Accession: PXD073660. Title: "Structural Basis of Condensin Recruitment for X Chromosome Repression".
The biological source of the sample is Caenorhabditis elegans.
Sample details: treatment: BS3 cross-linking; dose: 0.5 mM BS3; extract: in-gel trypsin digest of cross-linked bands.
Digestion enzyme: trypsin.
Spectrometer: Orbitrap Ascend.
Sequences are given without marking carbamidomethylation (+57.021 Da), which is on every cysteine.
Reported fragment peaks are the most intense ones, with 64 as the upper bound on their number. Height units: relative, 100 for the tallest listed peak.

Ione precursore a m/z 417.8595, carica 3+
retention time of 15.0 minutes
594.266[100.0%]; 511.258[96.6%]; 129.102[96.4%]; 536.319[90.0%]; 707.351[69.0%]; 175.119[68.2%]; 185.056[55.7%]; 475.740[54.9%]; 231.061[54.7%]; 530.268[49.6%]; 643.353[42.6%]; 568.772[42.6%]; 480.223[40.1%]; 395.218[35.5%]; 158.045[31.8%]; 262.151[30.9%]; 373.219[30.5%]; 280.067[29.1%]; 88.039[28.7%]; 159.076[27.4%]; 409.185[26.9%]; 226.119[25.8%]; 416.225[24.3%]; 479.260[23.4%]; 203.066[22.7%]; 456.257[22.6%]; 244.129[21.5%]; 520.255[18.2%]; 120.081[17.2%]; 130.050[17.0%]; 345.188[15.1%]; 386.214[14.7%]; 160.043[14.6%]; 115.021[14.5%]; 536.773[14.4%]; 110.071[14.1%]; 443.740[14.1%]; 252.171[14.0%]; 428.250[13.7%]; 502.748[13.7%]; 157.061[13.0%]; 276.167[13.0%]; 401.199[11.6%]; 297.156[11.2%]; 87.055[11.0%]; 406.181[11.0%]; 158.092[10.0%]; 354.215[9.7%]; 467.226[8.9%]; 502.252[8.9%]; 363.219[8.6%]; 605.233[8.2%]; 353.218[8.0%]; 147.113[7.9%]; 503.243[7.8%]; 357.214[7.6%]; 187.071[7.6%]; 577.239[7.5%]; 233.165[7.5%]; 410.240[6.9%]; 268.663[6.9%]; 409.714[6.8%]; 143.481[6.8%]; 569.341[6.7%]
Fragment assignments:
ion	m/z
y1+	175.119
y2+	262.151
y3+	409.185
y4+	480.223
y5+	594.266
y6+	707.351
y8++	475.740
y9++	511.258
y10++	568.772
b2+	231.061
y1-NH3+	158.092
y3-CH4SO+	345.188
y4-CH4SO+	416.225
y5-CH4SO+	530.268
y5-NH3+	577.239
y6-CH4SO+	643.353
y7-NH3++	409.714
y8-CH4SO++	443.740
y8-NH3++	467.226
y9-CH4SO++	479.260
y9-H2O++	502.252
y9-NH3++	502.748
y10-CH4SO++	536.773
a1+	88.039
a2+	203.066
int(DA-CO)	159.076
int(DA)	187.071
int(DK)	244.129
int(DKI)	357.214
int(ADKI)	428.250
imm N	87.055
Candidate: N[Deamidated]DADKINAM[Oxidation]SR
ID confidence: 99%
Modifications: deamidation on N1 and oxidation on M9 | Chemical formula: C48H82N16O21S | Calculated mass: 1250.5561 Da | Precursor error: +0.4 ppm | Intensity explained: 58% | Bond coverage: 9 of 10 | Protein match: Condensin complex subunit capg-1 (capg-1, G5EFJ4) | Location: 519-529